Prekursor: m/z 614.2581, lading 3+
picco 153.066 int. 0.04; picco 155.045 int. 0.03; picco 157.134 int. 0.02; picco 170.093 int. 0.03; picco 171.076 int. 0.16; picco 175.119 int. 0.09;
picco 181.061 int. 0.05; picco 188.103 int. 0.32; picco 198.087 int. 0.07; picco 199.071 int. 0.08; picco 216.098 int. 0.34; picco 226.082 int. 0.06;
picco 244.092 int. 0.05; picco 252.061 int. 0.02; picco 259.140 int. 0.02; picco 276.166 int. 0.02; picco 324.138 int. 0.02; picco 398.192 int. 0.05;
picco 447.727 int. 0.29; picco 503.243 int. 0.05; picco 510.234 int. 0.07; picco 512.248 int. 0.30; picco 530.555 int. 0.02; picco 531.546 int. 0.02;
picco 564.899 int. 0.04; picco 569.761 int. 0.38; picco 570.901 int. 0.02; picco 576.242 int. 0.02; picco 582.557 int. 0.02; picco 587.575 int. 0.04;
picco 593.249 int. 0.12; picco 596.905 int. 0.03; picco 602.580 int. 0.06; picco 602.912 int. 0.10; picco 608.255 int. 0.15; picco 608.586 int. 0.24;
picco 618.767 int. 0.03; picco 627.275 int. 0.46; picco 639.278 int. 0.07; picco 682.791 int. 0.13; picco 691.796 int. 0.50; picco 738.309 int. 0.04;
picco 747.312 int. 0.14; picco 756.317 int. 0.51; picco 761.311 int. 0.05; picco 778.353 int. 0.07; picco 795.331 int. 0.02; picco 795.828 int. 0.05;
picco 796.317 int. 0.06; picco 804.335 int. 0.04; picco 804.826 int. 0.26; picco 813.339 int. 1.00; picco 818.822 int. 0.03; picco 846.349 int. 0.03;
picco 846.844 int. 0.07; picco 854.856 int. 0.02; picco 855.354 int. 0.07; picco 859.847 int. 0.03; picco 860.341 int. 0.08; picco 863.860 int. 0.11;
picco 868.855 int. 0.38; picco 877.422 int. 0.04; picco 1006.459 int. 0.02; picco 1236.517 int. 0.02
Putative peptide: NTNEEDDEVREAM[+31.9898]TR, highly likely
Chemical formula: C69H113N23O34S | Monoisotopic mass: 1839.7541 Da | Precursor mass error: -0.9 ppm | Matched intensity: 78% | Bond coverage: 13 of 14 | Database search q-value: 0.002 | Taxon: Homo sapiens
Peak identities: y1 175.119; a2 188.103; b2-H2O 198.087; b2-NH3 199.071; b2 216.098; internal NE-H2O 226.082; internal NE 244.092; y2-NH3 259.140; y2 276.166; y6^2 398.192; y7^2 447.727; y8-H2O^2 503.243; y4 510.234; y8^2 512.248; y9^2 569.761; y14^3 576.242; parent-H2O^3 608.255; parent-NH3^3 608.586; y10-NH3^2 618.767; y10^2 627.275; y5 639.278; y11-H2O^2 682.791; y11^2 691.796; y12-H2O^2 747.312; y12^2 756.317; y6-NH3 778.353; y13-H2O^2 804.335; y13-NH3^2 804.826; y13^2 813.339; y14-H2O^2 854.856; y14-NH3^2 855.354; y14^2 863.860; y7-NH3 877.422; y8-NH3 1006.459; y10-NH3 1236.517

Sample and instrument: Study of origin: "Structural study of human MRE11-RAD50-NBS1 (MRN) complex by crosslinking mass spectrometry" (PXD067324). organism=Homo sapiens. The sample: material: purified recombinant MRN complex with ATM and DNA; strain: Expi293F (expression host); treatment: BS3 crosslinking with 80 bp dsDNA, ATP and ATM; extract: in-gel trypsin digest. The peptides result from digestion with trypsin. The peptides were measured on Orbitrap Exploris 480. Fragment m/z values are singly charged equivalents where a charge could be assigned, and as recorded otherwise.